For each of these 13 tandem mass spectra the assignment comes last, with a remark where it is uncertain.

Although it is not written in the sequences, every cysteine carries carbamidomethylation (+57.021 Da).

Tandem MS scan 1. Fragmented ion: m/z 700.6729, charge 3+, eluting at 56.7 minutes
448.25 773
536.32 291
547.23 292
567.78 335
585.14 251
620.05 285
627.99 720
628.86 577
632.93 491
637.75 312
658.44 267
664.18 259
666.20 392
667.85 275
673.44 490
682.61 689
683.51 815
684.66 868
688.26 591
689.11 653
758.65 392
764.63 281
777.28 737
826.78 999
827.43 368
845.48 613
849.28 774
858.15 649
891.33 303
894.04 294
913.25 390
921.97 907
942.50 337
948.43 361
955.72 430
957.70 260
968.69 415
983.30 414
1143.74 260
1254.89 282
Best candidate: DAAGADDPATADAIINAVETAK [90%]
Matched intensity: 37%
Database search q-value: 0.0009
Stretches of unproven order: D1-A2, G4-A5, D6-D12, A13-I14, N16-A17, T20-K22
Peak annotations:
448.25 y4
536.32 b12++
547.23 y5
684.66 b15++
777.28 b17++
826.78 b18++
845.48 y8
858.15 y17++
891.33 b19++
921.97 y19++
957.70 y20++
968.69 b21-H2O++

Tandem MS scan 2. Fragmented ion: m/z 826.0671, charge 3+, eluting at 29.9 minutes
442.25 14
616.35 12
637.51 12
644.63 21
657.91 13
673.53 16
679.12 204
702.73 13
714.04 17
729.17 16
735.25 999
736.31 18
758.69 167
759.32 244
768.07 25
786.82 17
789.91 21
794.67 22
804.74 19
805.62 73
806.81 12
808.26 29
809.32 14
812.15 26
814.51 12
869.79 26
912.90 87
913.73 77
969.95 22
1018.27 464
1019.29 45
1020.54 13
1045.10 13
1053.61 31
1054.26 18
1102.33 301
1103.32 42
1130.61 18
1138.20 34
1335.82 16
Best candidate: TTAPAPISDDM(ox)QTAALEAHNIHR [90%]
Matched intensity: 71%
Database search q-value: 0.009
Stretches of unproven order: P6-I7, D10-R23
Peak annotations:
679.12 y18+++
735.25 y20+++ or b15-H2O++
758.69 y21+++
812.15 y14++
869.79 y15++
912.90 y16++
1018.27 y18++
1053.61 y19++
1102.33 y20++

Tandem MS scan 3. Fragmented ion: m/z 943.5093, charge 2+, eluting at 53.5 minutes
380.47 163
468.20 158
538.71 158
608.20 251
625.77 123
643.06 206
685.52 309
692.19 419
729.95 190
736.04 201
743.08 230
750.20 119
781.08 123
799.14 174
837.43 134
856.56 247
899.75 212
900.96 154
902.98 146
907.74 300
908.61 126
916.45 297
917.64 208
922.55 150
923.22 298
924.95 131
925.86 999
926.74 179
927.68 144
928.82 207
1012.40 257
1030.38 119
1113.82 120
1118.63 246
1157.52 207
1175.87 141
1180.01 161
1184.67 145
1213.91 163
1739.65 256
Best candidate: ALSSAVSISTILTSSYASK [90%]
Matched intensity: 21%
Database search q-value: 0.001
Stretches of unproven order: L2-I8, S9-I11, T13-S15, Y16-S18
Peak annotations:
468.20 y4
743.08 y7
856.56 y8
907.74 y18++
1012.40 b11-H2O
1030.38 b11
1157.52 y11
1739.65 b18

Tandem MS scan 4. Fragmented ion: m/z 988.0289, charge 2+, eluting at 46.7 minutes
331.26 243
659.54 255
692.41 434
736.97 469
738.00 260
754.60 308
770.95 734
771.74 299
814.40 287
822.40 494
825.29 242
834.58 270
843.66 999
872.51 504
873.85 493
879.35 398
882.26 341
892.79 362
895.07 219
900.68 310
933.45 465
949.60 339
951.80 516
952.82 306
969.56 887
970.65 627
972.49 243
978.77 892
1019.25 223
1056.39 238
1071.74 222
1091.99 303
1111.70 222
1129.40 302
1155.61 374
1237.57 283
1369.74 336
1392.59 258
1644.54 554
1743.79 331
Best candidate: IVTEYLDGTTQNPLVVGR [90%]
Matched intensity: 21%
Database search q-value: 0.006
Stretches of unproven order: I1-Y5, L6-D7, G8-T10, N12-V15, G17-R18
Peak annotations:
331.26 y3
754.60 y7
834.58 b7
882.26 y8
978.77 prec-H2O++
1369.74 y13
1644.54 b15
1743.79 b16

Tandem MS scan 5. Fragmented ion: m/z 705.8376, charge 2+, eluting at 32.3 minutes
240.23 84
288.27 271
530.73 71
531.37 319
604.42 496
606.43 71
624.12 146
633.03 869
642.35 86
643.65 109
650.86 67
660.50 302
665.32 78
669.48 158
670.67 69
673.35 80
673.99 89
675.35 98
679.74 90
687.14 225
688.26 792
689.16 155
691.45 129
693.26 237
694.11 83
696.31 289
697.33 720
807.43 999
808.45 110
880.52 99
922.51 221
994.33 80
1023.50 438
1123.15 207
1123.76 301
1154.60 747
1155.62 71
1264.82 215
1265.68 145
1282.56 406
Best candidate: KQMTDFENELR [99%]
Matched intensity: 64%
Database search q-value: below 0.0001
Stretches of unproven order: L10-R11
Peak annotations:
240.23 b2-NH3
288.27 y2
531.37 y4
604.42 b5
633.03 y10-H2O++
660.50 y5
697.33 prec-H2O++
807.43 y6
808.45 y6 M+1
880.52 b7
922.51 y7
994.33 b8
1023.50 y8
1123.76 b9
1154.60 y9
1155.62 y9 M+1
1282.56 y10

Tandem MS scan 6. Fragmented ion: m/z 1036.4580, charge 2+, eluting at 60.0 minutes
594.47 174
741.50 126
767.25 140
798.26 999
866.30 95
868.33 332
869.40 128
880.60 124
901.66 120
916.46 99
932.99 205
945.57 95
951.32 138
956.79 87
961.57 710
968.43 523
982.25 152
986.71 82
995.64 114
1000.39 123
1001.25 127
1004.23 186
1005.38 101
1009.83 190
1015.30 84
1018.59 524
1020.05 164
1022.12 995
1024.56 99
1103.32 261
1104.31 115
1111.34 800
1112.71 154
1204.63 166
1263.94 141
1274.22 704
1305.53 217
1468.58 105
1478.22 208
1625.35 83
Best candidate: (pyro)-QSLYEYTTAAYGFM(ox)NWK [99%]
Matched intensity: 50%
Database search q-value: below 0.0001
Stretches of unproven order: Q1-E5, F13-K17
Peak annotations:
741.50 y5
767.25 b6
798.26 y6
868.33 b7
869.40 b7 M+1
951.32 b8-H2O
961.57 y7
1015.30 y8-NH3
1103.32 y9
1104.31 y9 M+1
1111.34 b10
1204.63 y10
1274.22 b11
1305.53 y11
1468.58 y12

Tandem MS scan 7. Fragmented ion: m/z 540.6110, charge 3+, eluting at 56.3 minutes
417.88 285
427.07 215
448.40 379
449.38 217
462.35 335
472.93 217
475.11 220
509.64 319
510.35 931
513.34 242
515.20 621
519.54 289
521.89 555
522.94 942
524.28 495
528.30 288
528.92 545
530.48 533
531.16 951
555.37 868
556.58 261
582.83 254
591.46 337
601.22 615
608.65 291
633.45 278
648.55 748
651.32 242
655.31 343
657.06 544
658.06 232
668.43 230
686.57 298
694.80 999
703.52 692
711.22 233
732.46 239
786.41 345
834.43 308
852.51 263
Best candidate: TLSSLVANWGETWR [99%]
Matched intensity: 32%
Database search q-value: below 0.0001
Stretches of unproven order: T1-L2, S3-V6, T12-R14
Peak annotations:
417.88 y6++
462.35 y3
475.11 y7++
510.35 y8++
515.20 b10++
591.46 y4
601.22 b6
648.55 y5
703.52 y12++
786.41 b8
834.43 y6

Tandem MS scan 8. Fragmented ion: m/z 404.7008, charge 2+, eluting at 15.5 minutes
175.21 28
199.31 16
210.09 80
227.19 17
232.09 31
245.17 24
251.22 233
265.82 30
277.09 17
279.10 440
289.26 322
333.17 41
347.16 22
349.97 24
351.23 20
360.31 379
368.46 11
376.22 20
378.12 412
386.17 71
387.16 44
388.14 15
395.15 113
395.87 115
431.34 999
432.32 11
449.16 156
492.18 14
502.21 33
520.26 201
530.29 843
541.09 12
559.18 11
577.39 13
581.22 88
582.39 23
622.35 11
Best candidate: DYVAAGGR [99%]
Matched intensity: 86%
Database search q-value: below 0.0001
Stretches of unproven order: none
Peak annotations:
175.21 y1
232.09 y2
251.22 a2
265.82 y6++
279.10 b2
289.26 y3
347.16 y7++
360.31 y4
378.12 b3
395.87 prec-H2O++
431.34 y5
432.32 y5 M+1
449.16 b4
502.21 b5-H2O
520.26 b5
530.29 y6

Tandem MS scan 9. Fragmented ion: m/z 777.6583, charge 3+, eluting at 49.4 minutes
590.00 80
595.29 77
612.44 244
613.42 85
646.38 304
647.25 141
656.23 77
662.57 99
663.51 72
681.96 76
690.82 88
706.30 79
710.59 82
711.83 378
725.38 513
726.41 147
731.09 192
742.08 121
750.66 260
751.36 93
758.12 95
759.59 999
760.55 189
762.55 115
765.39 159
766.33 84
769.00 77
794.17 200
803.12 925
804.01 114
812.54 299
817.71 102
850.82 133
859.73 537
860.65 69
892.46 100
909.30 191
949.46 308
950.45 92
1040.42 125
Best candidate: SDGTNEAAYMPGMEDLDGIGCK [60%]
Peak annotations:
646.38 y12++
711.83 y13++
762.55 y7
909.30 b9
1040.42 b10

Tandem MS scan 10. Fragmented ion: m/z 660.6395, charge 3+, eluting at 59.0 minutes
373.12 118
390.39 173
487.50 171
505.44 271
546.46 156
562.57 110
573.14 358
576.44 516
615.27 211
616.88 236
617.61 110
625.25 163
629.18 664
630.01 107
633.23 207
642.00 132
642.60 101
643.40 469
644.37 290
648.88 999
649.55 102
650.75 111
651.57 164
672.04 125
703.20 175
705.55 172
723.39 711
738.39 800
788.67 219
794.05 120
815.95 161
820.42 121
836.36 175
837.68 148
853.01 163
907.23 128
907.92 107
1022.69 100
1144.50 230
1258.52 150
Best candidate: QNNWGAWTDALFADNTR [99%]
Matched intensity: 50%
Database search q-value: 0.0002
Stretches of unproven order: Q1-W7, D9-A10, T16-R17
Peak annotations:
390.39 y3
505.44 y4
562.57 y10++
573.14 b10++
576.44 y5
629.18 b11++
643.40 a6
703.20 b12++
723.39 y6
738.39 b13++
836.36 y7
853.01 b15++
1022.69 y9
1144.50 b10

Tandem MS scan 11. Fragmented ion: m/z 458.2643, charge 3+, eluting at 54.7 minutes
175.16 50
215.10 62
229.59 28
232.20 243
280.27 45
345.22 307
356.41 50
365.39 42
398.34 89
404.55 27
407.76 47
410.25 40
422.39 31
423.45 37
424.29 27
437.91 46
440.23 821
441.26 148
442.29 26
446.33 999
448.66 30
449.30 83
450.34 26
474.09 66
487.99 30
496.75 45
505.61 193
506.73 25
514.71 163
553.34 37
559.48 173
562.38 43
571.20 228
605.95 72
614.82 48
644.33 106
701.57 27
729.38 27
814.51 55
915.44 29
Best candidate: GSSLEGIGLTILGR [99%]
Matched intensity: 77%
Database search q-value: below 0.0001
Stretches of unproven order: G1-S2, S3-I7, G8-L9
Peak annotations:
175.16 y1
232.20 y2
280.27 y5++
345.22 y3 or b4
365.39 y7++
407.76 b9++
440.23 y4-H2O
441.26 y4-H2O M+1
446.33 a5
449.30 b10-H2O++
514.71 y10++ or b11++
559.48 y5
571.20 y11++ or b12++
614.82 y12++
644.33 b7
729.38 y7
814.51 b9
915.44 b10

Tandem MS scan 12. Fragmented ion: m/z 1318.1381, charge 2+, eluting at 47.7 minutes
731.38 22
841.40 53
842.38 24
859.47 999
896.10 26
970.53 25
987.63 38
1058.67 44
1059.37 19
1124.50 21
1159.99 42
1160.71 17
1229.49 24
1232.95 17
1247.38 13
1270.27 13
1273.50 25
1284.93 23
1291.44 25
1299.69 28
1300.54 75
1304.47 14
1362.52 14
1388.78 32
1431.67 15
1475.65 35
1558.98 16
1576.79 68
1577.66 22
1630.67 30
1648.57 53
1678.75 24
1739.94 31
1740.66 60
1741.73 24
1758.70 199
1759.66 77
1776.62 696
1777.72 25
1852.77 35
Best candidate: SLQQYYLYTSDNTAQPPSFIGNK [90%]
Matched intensity: 79%
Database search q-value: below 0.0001
Stretches of unproven order: S1-Y6, N12-T13, P16-K23
Peak annotations:
841.40 y8-H2O
859.47 y8
970.53 y9-NH3
987.63 y9
1058.67 y10
1229.49 b10-H2O
1273.50 y12
1388.78 y13
1475.65 y14
1576.79 y15
1630.67 b14-H2O
1648.57 b14
1739.94 y16
1758.70 b15-H2O
1776.62 b15
1777.72 b15 M+1
1852.77 y17

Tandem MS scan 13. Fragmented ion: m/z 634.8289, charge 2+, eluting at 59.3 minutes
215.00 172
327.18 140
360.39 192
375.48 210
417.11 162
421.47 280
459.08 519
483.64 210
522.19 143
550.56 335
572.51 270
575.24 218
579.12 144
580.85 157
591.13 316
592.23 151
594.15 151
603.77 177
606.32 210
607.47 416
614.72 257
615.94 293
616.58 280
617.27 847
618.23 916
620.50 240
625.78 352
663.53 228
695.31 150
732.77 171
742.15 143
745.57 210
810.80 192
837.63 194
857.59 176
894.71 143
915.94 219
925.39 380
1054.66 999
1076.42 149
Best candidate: TIEDFIEFVR [99%]
Matched intensity: 31%
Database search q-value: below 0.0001
Stretches of unproven order: T1-I2, F8-R10
Peak annotations:
421.47 y3
459.08 b4
550.56 y4
606.32 b5
625.78 prec-H2O++
663.53 y5
810.80 y6
925.39 y7
1054.66 y8

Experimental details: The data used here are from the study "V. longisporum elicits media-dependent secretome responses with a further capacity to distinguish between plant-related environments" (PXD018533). The analysed material came from Verticillium longisporum. The sample: strain: Vl43; material: culture supernatant (exoproteome); medium: simulated xylem medium; time: 4 days in test medium after 4 days pre-culture. Cleaved with trypsin. The fragmentation method was CID, and the measurements were made on LTQ Orbitrap Velos. Fragment tolerance: 0.5 m/z.